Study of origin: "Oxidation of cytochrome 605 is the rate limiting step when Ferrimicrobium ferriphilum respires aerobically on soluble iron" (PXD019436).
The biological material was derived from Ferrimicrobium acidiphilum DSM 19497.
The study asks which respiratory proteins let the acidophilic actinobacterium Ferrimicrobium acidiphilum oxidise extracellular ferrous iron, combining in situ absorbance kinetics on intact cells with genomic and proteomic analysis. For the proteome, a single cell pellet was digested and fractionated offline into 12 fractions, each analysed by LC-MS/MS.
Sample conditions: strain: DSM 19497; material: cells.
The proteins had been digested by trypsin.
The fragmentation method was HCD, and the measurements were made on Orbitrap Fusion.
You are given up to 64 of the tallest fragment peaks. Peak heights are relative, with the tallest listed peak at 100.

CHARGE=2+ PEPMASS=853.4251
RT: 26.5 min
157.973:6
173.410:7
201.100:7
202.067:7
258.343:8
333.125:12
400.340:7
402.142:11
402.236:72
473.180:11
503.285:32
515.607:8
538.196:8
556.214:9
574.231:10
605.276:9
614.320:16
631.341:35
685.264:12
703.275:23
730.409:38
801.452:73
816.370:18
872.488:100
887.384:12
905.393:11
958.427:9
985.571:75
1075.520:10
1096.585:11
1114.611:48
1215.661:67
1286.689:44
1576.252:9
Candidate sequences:
1) SATC[+57.0215]ATELAAVQTPTGK 99%
Share of listed intensity explained: 87%
Backbone bonds with an ion: 10 of 16
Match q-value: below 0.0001
Specificity: one end was not made by the enzyme
Order not shown by the fragments: S1-C4, P14-K17
Peaks accounted for: 402.236 = y4; 503.285 = y5; 631.341 = y6; 730.409 = y7; 801.452 = y8; 872.488 = y9; 985.571 = y10; 1114.611 = y11; 1215.661 = y12; 1286.689 = y13; 905.393 = b9; 1075.520 = b11; 614.320 = y6-17; 402.142 = b4-18; 473.180 = b5-18; 574.231 = b6-18; 703.275 = b7-18; 816.370 = b8-18; 887.384 = b9-18; 958.427 = b10-18; 333.125 = int ATC[+57.0215]